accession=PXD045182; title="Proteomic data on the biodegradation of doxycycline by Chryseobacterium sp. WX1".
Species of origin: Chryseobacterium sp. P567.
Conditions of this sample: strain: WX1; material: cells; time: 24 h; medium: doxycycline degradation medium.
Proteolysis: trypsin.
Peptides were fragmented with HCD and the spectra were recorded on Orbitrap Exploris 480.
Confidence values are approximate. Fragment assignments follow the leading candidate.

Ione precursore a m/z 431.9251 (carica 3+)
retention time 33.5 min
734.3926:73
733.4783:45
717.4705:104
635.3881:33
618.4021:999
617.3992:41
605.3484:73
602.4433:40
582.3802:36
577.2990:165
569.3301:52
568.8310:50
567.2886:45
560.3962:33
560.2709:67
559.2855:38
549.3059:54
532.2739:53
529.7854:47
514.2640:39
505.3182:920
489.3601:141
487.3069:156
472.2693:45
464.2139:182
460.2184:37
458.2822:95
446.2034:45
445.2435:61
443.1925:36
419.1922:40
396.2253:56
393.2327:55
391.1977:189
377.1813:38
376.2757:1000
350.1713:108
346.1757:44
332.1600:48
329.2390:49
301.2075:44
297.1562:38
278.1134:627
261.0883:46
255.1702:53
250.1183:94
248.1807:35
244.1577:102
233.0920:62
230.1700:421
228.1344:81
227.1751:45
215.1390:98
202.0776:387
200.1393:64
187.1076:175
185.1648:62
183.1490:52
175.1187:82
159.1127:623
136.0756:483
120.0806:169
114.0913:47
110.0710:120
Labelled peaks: y1 at 376.2757, y3 at 618.4021, y2 at 505.3182, YN internal at 278.1134, a2 at 159.1127, Y immonium at 136.0756, whole tag at 230.1700, YNL internal at 391.1977, b4 at 464.2139, b2 at 187.1076, b5 at 577.2990, y2-H2O at 487.3069, b3 at 350.1713, y4 at 717.4705, y2-H2O++ at 244.1577, YN-CO internal at 250.1183, NL internal at 228.1344, b5-NH3 at 560.2709, NL-CO internal at 200.1393, a5 at 549.3059, b3-H2O at 332.1600, b4-H2O at 446.2034, b5-H2O at 559.2855, VYN internal at 377.1813
Possible identities:
1. SVYNLVLEK(tmt), almost certain
Modified residues: a TMT 6/10/11-plex tag on K9; Mass error: -0.6 ppm; Intensity explained: 72%; Backbone bonds with an ion: 7 of 8; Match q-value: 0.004; Precursor neutral mass: 1292.753 Da